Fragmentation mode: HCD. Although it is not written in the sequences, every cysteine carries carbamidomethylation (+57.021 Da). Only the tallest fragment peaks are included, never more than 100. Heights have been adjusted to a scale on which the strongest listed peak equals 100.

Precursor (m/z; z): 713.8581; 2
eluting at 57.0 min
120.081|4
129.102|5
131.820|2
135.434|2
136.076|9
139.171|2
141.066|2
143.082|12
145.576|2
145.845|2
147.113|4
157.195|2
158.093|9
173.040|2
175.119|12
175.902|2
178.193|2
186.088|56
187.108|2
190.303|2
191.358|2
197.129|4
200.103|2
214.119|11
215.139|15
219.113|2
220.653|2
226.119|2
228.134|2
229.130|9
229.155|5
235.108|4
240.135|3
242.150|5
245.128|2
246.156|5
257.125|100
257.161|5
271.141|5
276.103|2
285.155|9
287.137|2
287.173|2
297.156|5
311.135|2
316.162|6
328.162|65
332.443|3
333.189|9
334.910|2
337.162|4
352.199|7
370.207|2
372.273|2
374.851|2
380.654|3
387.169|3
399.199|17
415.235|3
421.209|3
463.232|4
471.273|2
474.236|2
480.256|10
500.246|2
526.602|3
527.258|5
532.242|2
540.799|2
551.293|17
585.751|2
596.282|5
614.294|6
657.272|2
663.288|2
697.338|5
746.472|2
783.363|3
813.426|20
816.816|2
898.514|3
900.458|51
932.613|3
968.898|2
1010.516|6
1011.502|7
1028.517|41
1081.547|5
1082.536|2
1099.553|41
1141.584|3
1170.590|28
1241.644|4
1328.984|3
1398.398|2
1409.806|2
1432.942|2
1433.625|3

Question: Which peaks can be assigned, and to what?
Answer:
mz,ion
175.119,y1+ +R
246.156,y2+ +A
333.189,y3+ +S
480.256,y4+ +F
551.293,y5+ +A
813.426,y7+ +VY
900.458,y8+ +S
1028.517,y9+ +Q
1099.553,y10+ +A
1170.590,y11+ +A
186.088,b2+ +[Carbamyl]-AA
257.125,b3+ +A
328.162,b4+ +A
399.199,b5+ +A
527.258,b6+ +Q
614.294,b7+ +S
316.162,y3-NH3+
463.232,y4-NH3+
697.338,y6-NH3+
1010.516,y9-H2O+
1081.547,y10-H2O+
1082.536,y10-NH3+
596.282,b7-H2O+
158.093,a2+
229.130,a3+
143.082,AA internal
187.108,SV internal
200.103,AQ internal
214.119,AAA internal
219.113,AF internal
235.108,YA internal
271.141,AAQ internal
285.155,AAAA internal
287.137,AQS internal
421.209,SVYA internal
120.081,imm. F
136.076,imm. Y

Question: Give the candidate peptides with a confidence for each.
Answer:
1. [Carbamyl]-AAAAAQSVYAFSAR, probability 99%

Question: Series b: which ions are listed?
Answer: b2, b3, b4, b5, b6 and b7.

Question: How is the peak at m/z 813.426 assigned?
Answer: m/z 813.426 is labelled y7+, which refers to the last 7 residues (VYAFSAR), charge 1+.

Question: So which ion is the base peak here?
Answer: That's b3+ at m/z 257.125, in other words the first 3 residues (AAA), charge 1+.

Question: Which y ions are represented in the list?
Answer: y1, y2, y3, y4, y5, y7, y8, y9, y10 and y11.